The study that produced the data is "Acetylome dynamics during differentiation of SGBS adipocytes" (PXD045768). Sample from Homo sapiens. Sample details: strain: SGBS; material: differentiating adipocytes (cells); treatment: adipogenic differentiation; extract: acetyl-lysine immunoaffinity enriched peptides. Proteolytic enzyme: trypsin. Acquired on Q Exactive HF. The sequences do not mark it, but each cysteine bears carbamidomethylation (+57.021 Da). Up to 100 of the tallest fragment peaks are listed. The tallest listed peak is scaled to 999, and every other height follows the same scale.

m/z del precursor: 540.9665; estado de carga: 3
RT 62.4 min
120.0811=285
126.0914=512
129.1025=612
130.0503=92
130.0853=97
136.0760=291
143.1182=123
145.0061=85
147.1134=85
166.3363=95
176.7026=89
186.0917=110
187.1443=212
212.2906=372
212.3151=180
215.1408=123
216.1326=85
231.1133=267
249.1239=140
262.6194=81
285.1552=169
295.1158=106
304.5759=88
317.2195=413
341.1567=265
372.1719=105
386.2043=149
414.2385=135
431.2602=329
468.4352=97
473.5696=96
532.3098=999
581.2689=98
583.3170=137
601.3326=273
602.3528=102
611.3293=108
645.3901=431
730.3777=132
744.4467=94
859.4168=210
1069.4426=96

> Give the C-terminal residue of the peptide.
It is lysine (K).

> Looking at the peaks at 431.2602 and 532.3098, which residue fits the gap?
Here the gap is 101.0496, a match for threonine (T) with its residue mass of 101.0477.

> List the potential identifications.
EFTKLEEVLTNK[Acetyl]K
Posterior probability: 0.99
Alternatives: none in contention

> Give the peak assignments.
120.08: F immonium
126.09: K(ac)-NH3 immonium
129.10: y1-H2O
130.09: y1-NH3
143.12: K(ac) immonium
147.11: y1
216.13: y3++
249.12: a2
285.16: int. NK[Acetyl]
317.22: y2
386.20: int. TNK[Acetyl]
414.24: y3-NH3
431.26: y3
532.31: y4
601.33: b5-H2O
645.39: y5
730.38: b6-H2O
744.45: y6
859.42: b7-H2O

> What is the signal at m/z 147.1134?
m/z 147.1134 is assigned as y1, that is, the last residue (K), charge 1+.

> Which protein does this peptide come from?
Glutathione S-transferase omega-1 (GSTO1, P78417), residues 149 to 161.

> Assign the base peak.
The annotation at m/z 532.3098 is y4, which stands for the last 4 residues (TNKK), charge 1+.

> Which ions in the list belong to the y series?
y1, y2, y3, y4, y5 and y6.